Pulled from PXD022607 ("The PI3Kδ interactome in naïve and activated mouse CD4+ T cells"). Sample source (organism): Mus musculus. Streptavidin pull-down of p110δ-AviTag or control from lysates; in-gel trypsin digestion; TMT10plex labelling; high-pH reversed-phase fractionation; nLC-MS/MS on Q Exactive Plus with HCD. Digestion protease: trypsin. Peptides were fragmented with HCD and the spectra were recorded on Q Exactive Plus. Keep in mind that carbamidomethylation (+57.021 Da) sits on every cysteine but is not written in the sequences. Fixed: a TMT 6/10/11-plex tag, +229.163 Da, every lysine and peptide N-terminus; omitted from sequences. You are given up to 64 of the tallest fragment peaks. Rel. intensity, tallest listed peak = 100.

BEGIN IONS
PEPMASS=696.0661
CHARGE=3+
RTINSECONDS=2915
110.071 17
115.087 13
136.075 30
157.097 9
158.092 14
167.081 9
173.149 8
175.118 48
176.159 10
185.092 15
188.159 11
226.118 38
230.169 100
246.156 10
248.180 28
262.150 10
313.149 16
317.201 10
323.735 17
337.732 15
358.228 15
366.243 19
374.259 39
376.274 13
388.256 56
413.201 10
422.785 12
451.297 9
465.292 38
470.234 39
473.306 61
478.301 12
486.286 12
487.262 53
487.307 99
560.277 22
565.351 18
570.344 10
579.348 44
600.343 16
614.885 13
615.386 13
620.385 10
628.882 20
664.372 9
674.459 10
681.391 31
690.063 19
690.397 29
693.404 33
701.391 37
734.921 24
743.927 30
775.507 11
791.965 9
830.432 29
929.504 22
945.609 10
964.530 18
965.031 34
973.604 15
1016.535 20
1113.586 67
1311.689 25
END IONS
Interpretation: SKTPTPSVETLPQSR (prob. 99%)
Mass error: -3.4 ppm
Intensity explained: 65%
Bonds covered: 12 of 14
Precursor neutral mass: 2085.176 Da
Fragment matches: 230.169 (intact tag) | 487.307 (b(5)^2+) | 1113.586 (y(10)) | 388.256 (b(3)^2+) | 487.262 (y(4)) | 175.118 (y(1)) | 579.348 (b(7)^2+) | 470.234 (y(4)-NH3) | 226.118 (internal PQ) | 701.391 (y(6)) | 693.404 (b(9)^2+) | 743.927 (b(10)^2+) | 830.432 (y(7)) | 690.397 (parent-NH3^3+) | 1311.689 (y(12)) | 734.921 (b(10)-H2O^2+) | 929.504 (y(8)) | 1016.535 (y(9)) | 628.882 (b(8)^2+) | 690.063 (parent-H2O^3+) | 313.149 (internal PQS) | 600.343 (y(5)) | 337.732 (b(2)^2+) | 185.092 (internal PS) | 973.604 (b(5)) | 158.092 (y(1)-NH3) | 478.301 (b(5)-H2O^2+) | 775.507 (b(3)) | 317.201 (b(1)) | 570.344 (b(7)-H2O^2+) | 945.609 (a(5)) | 262.150 (y(2)) | 674.459 (b(2)) | 413.201 (internal PSVE) | 167.081 (internal PS-H2O) | 157.097 (internal PS-CO)